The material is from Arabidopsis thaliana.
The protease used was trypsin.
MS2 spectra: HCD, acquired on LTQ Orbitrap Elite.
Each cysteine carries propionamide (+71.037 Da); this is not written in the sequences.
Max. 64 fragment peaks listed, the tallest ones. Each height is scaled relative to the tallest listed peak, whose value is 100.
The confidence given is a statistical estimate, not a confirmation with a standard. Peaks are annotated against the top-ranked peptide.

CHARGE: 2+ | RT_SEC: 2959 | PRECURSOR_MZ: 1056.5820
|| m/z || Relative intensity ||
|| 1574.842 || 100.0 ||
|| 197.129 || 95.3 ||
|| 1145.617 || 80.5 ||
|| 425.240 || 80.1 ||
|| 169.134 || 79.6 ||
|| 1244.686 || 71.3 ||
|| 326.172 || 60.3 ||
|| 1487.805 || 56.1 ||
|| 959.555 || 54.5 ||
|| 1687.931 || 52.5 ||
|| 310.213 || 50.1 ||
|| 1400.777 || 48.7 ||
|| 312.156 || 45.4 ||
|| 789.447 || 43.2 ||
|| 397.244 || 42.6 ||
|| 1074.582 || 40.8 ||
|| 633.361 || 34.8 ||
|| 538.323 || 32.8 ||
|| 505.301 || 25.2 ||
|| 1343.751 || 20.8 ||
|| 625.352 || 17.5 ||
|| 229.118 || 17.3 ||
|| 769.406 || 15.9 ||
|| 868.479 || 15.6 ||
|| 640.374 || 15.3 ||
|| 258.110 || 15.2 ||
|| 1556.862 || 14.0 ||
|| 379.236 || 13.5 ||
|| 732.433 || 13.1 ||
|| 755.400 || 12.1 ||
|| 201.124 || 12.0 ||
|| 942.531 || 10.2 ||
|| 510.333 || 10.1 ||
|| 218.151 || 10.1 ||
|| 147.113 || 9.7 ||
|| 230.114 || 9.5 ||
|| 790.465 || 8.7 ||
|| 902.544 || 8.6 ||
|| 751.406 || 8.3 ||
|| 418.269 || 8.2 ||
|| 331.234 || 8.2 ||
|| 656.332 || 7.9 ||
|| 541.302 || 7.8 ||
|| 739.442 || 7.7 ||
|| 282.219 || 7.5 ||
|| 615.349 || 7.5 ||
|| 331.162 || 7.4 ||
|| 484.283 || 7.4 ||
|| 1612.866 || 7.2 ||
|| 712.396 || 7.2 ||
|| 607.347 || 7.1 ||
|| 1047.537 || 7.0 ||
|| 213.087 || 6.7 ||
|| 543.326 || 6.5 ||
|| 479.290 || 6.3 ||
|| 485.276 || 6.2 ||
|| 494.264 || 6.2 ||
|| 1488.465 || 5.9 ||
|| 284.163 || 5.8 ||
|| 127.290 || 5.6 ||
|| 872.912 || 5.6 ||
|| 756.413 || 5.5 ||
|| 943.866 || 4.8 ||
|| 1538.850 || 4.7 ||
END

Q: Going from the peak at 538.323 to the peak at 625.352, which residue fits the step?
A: The spacing comes out at 87.029. That corresponds to serine (S), residue mass 87.032.

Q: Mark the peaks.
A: y1 +K (147.113); y2 +A (218.151); y3 +L (331.234); y4 +S (418.269); y5 +S (505.301); y6 +Q (633.361); y7 +V (732.433); y8 +G (789.447); y9 +L (902.544); y10 +G (959.555); y11 +D (1074.582); y12 +A (1145.617); y13 +V (1244.686); y14 +V (1343.751); y15 +G (1400.777); y16 +S (1487.805); y17 +S (1574.842); y18 +L (1687.931); y20++ +PV (942.531); b2 +ID (229.118); b3 +P (326.172); b4 +V (425.240); b5 +L (538.323); b6 +S (625.352); b7 +S (712.396); b8 +G (769.406); b9 +V (868.479); y6-H2O (615.349); b6-H2O (607.347); b8-H2O (751.406); a2 (201.124); a4 (397.244); a5 (510.333); internal-PV-CO (169.134); internal-PV (197.129); internal-DP (213.087); internal-PVL (310.213); internal-DPV (312.156); internal-SSGV (331.162); internal-PVLSSG (541.302)

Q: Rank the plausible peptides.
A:
- IDPVLSSGVVADGLGVQSSLAK (confidence 99%)

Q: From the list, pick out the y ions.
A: y1, y2, y3, y4, y5, y6, y7, y8, y9, y10, y11, y12, y13, y14, y15, y16, y17, y18 and y20.